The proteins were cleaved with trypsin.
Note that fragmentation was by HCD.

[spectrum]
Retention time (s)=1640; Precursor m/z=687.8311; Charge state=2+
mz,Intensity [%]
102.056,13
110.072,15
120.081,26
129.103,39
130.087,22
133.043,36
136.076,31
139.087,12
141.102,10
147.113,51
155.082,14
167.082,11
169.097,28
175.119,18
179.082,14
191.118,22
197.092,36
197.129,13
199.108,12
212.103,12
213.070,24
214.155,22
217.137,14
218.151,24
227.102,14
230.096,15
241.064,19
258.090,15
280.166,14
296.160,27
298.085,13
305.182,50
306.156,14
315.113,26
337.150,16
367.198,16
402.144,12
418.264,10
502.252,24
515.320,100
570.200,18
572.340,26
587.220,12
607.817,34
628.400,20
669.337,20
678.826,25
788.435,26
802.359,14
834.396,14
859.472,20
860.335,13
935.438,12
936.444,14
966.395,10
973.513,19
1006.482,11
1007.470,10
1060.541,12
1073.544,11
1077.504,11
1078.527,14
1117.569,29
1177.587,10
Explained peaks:
y1-18: 129.10
y1-17: 130.09
a1: 133.04
y1: 147.11
int PG: 155.08
y2: 218.15
a2: 230.10
b2: 258.09
y3: 305.18
b3: 315.11
b4: 402.14
y4: 418.26
y5: 515.32
b6-17: 570.20
b6: 587.22
y12^2: 607.82
y6: 628.40
prec-18^2: 678.83
y7: 788.44
y8: 859.47
b8: 860.34
y9: 973.51
y10: 1060.54
y11: 1117.57
Candidate sequences:
* C(+57.02)PGSNAC(+57.02)LPLSAK, 0.99
Precursor error: +3.3 ppm
Explained intensity: 49%
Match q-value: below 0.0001
Observed mass: 1373.648 Da
Residues the ladder does not order: none